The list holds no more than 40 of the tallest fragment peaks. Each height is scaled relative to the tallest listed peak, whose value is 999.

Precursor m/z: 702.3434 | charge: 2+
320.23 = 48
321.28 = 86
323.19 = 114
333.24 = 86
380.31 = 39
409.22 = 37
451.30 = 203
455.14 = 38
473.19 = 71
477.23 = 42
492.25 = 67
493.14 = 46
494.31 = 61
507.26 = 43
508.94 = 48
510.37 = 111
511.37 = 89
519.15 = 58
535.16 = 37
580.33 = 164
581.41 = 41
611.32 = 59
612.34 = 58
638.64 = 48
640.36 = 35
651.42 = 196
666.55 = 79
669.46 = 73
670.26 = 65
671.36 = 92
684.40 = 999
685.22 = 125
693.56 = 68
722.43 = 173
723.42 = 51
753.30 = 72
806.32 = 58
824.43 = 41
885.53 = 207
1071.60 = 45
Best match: C[+57.0215]GDSVYAAEK[+304.2071] (high, 99%)
Modified residues: carbamidomethylation on C1 and a TMTpro tag on K10
Calculated mass: 1402.6723 Da
Error: -0.1 ppm
Protein match: Cysteine and glycine-rich protein 2 (CSRP2, Q16527)
Protein positions: 122-131
Matched peaks: 333.24 b3, 451.30 y1, 519.15 b5, 580.33 y2, 581.41 y2 M+1, 651.42 y3, 722.43 y4, 723.42 y4 M+1, 753.30 b7, 806.32 b8-H2O, 824.43 b8, 885.53 y5, 1071.60 y7

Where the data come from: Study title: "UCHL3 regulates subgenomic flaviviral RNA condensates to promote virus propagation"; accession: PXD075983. Source organism: Homo sapiens. Biotin-labelled proteins captured on streptavidin magnetic beads, eluted by boiling, digested, TMT labelled, peptides fractionated; LC-MS/MS on Q Exactive Orbitrap. Conditions of this sample: strain: HEK293; material: streptavidin pulldown of cell lysate; extract: biotinylated proteins (BASU proximity labelling, streptavidin enrichment); mixed conditions: ZIKV sfRNA-BoxB or control RNA motif, Zika virus or mock infection. Peptides were produced with trypsin as the protease. Recorded with CID fragmentation (instrument: Q Exactive HF). Expect fragment mass errors of up to 0.5 m/z.